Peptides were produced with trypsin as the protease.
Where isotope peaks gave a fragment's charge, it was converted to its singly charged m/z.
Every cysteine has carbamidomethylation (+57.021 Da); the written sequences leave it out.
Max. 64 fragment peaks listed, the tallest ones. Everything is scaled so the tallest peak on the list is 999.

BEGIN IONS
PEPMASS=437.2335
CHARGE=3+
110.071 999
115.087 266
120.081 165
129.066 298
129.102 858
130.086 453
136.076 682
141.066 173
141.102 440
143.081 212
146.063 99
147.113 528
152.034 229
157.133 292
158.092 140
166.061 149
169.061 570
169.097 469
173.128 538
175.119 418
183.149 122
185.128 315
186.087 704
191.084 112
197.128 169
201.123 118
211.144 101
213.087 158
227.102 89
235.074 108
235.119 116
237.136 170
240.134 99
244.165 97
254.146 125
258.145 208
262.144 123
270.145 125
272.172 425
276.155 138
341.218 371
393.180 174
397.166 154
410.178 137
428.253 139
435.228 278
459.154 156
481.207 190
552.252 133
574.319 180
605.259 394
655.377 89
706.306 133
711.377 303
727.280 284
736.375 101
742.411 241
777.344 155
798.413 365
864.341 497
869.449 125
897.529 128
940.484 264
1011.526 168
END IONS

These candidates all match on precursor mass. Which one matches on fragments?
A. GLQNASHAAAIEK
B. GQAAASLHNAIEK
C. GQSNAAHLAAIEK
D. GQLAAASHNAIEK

Pick D, GQLAAASHNAIEK. Matched b and y ion counts: 3 for A, 6 for B, 3 for C and 11 for D.

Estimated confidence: 99%
Assignments:
110.071 → immonium H
129.102 → y1-H2O
130.086 → y1-NH3
147.113 → y1
158.092 → a2
169.061 → b2-NH3
186.087 → b2
258.145 → y2-H2O
276.155 → y2
410.178 → int ASHN
435.228 → y8++
574.319 → y5
711.377 → y6
736.375 → b8
798.413 → y7
869.449 → y8
940.484 → y9
1011.526 → y10